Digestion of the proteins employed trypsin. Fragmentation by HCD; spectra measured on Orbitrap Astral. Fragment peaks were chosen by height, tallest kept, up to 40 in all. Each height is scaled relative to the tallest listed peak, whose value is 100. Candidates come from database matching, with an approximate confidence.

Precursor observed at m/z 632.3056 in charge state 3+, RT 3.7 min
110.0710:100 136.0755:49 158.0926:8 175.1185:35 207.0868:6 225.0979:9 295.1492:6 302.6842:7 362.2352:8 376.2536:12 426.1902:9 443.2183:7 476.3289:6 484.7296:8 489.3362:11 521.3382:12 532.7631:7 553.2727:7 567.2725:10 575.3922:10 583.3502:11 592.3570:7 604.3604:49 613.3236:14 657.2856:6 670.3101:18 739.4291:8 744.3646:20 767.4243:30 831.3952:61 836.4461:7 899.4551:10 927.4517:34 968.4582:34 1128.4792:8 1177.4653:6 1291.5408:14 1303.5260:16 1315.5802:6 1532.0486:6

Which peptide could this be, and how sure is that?
(tmtpro)-ALDYC(cam)HSMGIMHR
Conf.: secure, 99%

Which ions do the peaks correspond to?
  110.07 imm(H)
  136.08 imm(Y)
  158.09 y1-NH3
  175.12 y1
  207.09 internal HS-H2O
  225.10 internal HS
  295.15 y2-NH3
  376.25 b1
  426.19 y3-NH3
  443.22 y3
  484.73 y8++
  489.34 b2
  532.76 b6++
  567.27 b7-H2O++
  604.36 b3
  613.32 y5
  670.31 b9++
  739.43 a4
  744.36 y6
  767.42 b4
  831.40 y7
  899.46 a5
  927.45 b5
  968.46 y8
  1128.48 y9
  1291.54 y10